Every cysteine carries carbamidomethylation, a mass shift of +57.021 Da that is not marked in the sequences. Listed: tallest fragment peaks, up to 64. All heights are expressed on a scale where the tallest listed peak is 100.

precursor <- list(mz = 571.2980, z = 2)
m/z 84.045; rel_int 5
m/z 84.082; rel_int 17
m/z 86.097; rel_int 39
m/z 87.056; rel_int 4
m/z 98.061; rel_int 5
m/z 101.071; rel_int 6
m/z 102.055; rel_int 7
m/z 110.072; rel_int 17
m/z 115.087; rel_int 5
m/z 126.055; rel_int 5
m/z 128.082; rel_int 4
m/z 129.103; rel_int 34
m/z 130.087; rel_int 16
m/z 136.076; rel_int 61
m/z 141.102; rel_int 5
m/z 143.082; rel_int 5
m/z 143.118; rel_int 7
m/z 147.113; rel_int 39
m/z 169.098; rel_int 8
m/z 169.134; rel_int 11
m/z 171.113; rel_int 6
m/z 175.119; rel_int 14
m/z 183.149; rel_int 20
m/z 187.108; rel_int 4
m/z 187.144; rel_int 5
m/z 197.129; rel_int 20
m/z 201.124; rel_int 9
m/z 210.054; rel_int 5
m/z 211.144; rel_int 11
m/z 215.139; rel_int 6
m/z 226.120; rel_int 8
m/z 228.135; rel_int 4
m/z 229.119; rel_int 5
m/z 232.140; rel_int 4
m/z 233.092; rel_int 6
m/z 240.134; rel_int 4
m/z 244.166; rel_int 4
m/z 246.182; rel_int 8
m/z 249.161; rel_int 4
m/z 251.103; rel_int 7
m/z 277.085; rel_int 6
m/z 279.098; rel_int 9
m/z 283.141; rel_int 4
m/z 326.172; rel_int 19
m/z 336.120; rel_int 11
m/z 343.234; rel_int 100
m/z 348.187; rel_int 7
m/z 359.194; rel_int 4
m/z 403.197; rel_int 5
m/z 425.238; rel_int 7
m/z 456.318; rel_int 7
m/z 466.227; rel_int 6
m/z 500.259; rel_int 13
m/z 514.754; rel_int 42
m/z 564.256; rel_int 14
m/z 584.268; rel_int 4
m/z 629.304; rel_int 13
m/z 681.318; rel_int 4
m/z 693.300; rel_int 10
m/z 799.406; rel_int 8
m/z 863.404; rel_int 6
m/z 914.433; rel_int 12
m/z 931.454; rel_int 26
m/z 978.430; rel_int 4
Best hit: IPPANSVDSNK (0.90)
Molecular formula: C48H80N14O18
Theoretical neutral mass: 1140.5775 Da
Backbone bonds with an ion: 4 of 10
Source protein: DUF19 domain-containing protein (CELE_F54F7.3, Q20790)
Residues: 29-39
Protein's organism: Caenorhabditis elegans
Labelled peaks: 147.113 y1, 348.187 y3, 931.454 y9, 466.227 y9^2, 514.754 y10^2, 211.144 b2, 129.103 y1-H2O, 130.087 y1-NH3, 183.149 a2, 283.141 int(PAN), 584.268 int(PANSVD), 84.082 immonium K-NH3, 86.097 immonium L/I, 87.056 immonium N

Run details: The study covers Caenorhabditis elegans and Homo sapiens. The proteins had been digested by trypsin. Mass spectrometer Q Exactive HF, fragmentation HCD.